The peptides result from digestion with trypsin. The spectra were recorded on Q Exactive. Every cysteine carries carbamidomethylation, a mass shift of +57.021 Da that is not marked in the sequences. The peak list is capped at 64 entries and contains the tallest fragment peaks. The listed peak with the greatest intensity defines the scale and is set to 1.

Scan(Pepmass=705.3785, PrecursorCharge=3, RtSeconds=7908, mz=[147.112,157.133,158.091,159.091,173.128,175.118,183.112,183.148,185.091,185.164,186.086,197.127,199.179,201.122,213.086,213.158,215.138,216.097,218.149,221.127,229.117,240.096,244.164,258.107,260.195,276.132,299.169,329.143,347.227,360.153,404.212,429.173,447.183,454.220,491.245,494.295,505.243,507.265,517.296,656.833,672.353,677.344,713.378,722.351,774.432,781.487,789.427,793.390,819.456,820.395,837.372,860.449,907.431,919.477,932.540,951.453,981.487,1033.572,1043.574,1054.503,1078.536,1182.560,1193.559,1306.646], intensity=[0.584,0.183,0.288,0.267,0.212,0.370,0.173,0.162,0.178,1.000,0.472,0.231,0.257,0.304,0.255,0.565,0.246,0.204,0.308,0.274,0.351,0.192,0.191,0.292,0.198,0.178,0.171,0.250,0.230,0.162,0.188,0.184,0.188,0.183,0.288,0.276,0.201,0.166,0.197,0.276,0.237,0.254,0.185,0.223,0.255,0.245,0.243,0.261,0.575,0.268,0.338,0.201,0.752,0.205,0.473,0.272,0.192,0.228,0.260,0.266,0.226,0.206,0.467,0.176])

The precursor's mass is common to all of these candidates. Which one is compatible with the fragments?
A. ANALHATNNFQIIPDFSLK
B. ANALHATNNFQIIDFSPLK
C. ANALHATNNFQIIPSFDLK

Selected: A, ANALHATNNFQIIPDFSLK. Matching the b and y ions to the spectrum gives 13 for A, 11 for B and 11 for C.

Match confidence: probable
Matched peaks:
| m/z | ion |
|---|---|
| 147.112 | y1 |
| 260.195 | y2 |
| 347.227 | y3 |
| 494.295 | y4 |
| 819.456 | y7 |
| 932.540 | y8 |
| 186.086 | b2 |
| 507.265 | b5 |
| 793.390 | b8 |
| 907.431 | b9 |
| 454.220 | b9++ |
| 1054.503 | b10 |
| 1182.560 | b11 |
| 1043.574 | y9-NH3 |
| 240.096 | b3-NH3 |
| 158.091 | a2 |
| 299.169 | int. NAL |
| 360.153 | int. PDF |
| 447.183 | int. PDFS |